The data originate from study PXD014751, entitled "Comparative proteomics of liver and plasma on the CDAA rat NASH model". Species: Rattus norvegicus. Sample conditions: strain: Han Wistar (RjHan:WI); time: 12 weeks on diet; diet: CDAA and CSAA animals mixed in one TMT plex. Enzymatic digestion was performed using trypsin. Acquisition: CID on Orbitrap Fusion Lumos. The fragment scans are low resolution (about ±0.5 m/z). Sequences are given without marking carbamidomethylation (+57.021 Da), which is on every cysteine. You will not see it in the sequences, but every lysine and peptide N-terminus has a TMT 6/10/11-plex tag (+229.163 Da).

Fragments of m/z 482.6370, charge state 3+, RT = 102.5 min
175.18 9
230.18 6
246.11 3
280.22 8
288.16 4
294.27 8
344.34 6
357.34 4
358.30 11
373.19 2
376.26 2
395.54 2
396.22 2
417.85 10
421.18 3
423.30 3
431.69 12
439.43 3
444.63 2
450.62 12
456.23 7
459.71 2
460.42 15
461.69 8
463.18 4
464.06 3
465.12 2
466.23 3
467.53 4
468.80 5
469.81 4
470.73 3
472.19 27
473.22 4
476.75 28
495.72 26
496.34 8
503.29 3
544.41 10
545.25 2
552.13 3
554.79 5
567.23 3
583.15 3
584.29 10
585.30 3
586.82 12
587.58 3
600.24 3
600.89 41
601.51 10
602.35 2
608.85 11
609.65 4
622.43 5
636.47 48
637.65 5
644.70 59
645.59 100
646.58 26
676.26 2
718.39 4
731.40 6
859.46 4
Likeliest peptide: KQFGAPLAR
How sure: 99%
PTMs: only the fixed ones
Precursor error: -2.0 ppm
Share of listed intensity explained: 36%
Bonds covered: 8 of 8
Measured neutral mass: 1444.889 Da
Residues whose order the peaks leave open: none
Peaks accounted for: y1 175.18; y2 246.11; b2^2 358.30; b3^2 431.69; y4 456.23; b4^2 460.42; parent-H2O^3 476.75; b5^2 495.72; b6^2 544.41; y6 584.29; y6 isotope 585.30; b7^2 600.89; b8^2 636.47; y7 731.40; y8 859.46